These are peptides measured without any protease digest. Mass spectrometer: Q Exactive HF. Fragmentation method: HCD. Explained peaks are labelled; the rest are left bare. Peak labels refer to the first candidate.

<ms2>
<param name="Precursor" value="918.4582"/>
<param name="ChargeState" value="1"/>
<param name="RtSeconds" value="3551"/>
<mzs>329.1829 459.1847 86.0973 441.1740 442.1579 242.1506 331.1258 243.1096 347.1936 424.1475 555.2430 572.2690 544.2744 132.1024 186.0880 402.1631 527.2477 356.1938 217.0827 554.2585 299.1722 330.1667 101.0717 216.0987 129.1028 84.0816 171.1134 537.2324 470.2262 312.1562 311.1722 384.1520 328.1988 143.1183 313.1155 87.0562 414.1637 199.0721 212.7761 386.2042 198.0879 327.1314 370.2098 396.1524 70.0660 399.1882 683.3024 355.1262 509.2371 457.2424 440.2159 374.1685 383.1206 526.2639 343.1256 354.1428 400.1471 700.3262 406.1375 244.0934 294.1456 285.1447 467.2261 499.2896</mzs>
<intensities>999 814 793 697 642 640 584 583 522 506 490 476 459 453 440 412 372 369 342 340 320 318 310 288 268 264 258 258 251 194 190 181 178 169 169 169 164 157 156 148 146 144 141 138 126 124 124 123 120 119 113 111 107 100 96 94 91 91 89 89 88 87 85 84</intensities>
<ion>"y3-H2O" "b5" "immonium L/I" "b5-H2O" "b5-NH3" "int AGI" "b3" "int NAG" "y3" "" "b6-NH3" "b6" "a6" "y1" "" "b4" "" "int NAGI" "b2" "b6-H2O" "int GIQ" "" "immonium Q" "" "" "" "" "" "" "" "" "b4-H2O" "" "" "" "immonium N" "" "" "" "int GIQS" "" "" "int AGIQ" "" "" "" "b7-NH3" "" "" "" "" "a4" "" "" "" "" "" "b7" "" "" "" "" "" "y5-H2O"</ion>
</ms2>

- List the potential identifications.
  SENAGIQSL [98%]

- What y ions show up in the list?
  y1 and y3.

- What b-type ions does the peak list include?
  b2, b3, b4, b5, b6 and b7.

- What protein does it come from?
  Ankycorbin (RAI14, Q9P0K7), residues 228 to 236.